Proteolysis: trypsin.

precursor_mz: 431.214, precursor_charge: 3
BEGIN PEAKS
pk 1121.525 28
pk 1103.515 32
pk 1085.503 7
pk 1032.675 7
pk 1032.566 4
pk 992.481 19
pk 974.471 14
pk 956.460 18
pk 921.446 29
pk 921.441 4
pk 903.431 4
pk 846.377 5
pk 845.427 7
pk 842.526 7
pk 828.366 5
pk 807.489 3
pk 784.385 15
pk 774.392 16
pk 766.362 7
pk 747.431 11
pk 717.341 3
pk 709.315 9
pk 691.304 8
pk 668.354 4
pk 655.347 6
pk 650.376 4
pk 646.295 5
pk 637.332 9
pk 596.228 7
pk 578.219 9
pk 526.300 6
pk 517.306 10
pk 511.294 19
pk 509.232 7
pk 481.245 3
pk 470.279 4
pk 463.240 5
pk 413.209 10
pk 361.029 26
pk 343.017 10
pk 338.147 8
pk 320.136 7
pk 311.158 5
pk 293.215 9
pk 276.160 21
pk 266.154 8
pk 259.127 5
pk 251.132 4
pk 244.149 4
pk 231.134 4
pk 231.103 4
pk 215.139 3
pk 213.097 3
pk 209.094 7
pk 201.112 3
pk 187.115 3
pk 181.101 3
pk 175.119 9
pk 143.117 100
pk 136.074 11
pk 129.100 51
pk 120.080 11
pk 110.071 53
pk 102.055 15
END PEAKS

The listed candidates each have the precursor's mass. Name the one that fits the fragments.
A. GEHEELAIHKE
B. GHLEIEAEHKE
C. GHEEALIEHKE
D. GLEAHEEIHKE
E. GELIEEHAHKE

Answer: D (GLEAHEEIHKE). The counts of b and y ions that match are 3 for A, 2 for B, 3 for C, 8 for D and 4 for E.

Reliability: near certain, 99%
Ion assignments: 102.055 is imm(E), 110.071 is imm(H), 143.117 is a2+, 259.127 is y2-NH3+, 276.160 is y2+, 320.136 is int. EAH-H2O, 338.147 is int. EAH, 413.209 is y3+, 526.300 is y4+, 637.332 is y5-H2O+, 655.347 is y5+, 766.362 is y6-H2O+, 784.385 is y6+, 903.431 is y7-H2O+, 921.441 is y7+, 974.471 is y8-H2O+, 992.481 is y8+, 1103.515 is y9-H2O+, 1121.525 is y9+